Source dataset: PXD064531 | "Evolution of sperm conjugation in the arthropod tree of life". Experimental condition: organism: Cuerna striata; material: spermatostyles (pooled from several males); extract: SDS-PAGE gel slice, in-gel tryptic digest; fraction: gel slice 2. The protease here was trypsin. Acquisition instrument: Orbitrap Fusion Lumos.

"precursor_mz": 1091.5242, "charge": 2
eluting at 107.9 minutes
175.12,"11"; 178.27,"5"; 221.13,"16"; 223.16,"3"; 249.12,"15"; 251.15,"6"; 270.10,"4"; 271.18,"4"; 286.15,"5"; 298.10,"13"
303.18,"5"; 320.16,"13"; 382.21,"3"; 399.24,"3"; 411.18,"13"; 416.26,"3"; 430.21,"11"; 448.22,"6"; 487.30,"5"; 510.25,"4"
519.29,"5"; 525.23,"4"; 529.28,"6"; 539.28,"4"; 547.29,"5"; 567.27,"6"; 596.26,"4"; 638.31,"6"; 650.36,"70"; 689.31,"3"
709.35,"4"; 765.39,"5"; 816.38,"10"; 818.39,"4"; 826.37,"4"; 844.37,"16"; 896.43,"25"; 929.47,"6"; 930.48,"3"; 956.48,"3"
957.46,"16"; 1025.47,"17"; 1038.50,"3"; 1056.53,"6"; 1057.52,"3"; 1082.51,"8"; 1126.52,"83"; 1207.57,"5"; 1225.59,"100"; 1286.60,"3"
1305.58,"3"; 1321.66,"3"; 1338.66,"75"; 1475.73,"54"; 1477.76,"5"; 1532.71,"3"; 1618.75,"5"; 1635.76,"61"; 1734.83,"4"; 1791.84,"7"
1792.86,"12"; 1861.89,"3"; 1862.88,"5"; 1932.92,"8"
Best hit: TFAAGVC[+57.0215]HLVTEMDYALQR
Reliability: 99%
Modifications: carbamidomethylation on C7
Precursor mass error: -0.4 ppm
Matched intensity: 90%
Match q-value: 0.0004
Cleavage: one end was not made by the enzyme
Stretches of unproven order: T1-F2
Assignments: y1 (175.12), a2 (221.13), internal-HL-CO (223.16), b2 (249.12), internal-HL (251.15), internal-C[+57.0215]H-CO (270.10), y2-NH3 (286.15), internal-C[+57.0215]H (298.10), y2 (303.18), b3 (320.16), y3-NH3 (399.24), internal-C[+57.0215]HL (411.18), y3 (416.26), b5-H2O (430.21), b5 (448.22), y4 (487.30), internal-VC[+57.0215]HL (510.25), a6 (519.29), b6-H2O (529.28), b6 (547.29), y5 (650.36), b7-H2O (689.31), y6 (765.39), a8 (816.38), y13++ (818.39), b8-H2O (826.37), b8 (844.37), y7 (896.43), a9 (929.47), b9 (957.46), y8 (1025.47), b10-H2O (1038.50), b10 (1056.53), prec-H2O++ (1082.51), y9 (1126.52), y10-H2O (1207.57), y10 (1225.59), y11-NH3 (1321.66), y11 (1338.66), y12 (1475.73), b14 (1532.71), y13-NH3 (1618.75), y13 (1635.76), y14 (1734.83), y15 (1791.84), y16 (1862.88)